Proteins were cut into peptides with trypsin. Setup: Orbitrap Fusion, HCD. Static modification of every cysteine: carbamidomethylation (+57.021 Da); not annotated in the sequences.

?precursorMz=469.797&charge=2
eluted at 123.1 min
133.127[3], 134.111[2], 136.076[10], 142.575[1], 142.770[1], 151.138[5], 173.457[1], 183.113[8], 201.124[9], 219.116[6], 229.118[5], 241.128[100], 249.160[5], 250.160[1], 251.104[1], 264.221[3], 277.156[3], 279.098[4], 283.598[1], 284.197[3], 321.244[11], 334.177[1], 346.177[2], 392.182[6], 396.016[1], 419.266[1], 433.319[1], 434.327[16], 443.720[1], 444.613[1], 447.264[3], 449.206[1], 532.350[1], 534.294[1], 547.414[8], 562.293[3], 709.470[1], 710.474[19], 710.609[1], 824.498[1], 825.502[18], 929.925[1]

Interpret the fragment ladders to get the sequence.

For precursor m/z 469.797 and charge 2+: neutral mass 937.579 Da.

y ions read from the C-terminal end; the starting point is water plus a proton (19.018):
y1 151.138: +132.120 = K(+4.03)
y2 264.221: +113.083 = L/I
y3 321.244: +57.023 = G
y4 434.327: +113.083 = L/I
y5 547.414: +113.087 = L/I
y6 710.474: +163.060 = Y
y7 825.502: +115.028 = D
The whole peptide (MH+) lies 113.08 above the last y ion, matching L/I

Take a proton (1.007) as the start and read the b series from the N-terminus:
b2 229.118: +228.111 = a gap that fits D + L/I, or E + V, or M + P (order open)
b3 392.182: +163.064 = Y

This spectrum was matched to LDYILGLK(+4.03), which has a computed mass of 937.579 Da. Note that the steps do not separate L from I.

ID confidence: confident
Annotation: 133.127: y1-H2O, 134.111: y1-NH3, 136.076: Imm-Y, 151.138: y1, 201.124: a2, 229.118: b2, 249.160: internal YI-CO, 251.104: internal DY-CO, 264.221: y2, 277.156: internal YI, 279.098: internal DY, 284.197: internal ILG, 321.244: y3, 392.182: b3, 434.327: y4, 447.264: internal YILG, 547.414: y5, 710.474: y6, 825.502: y7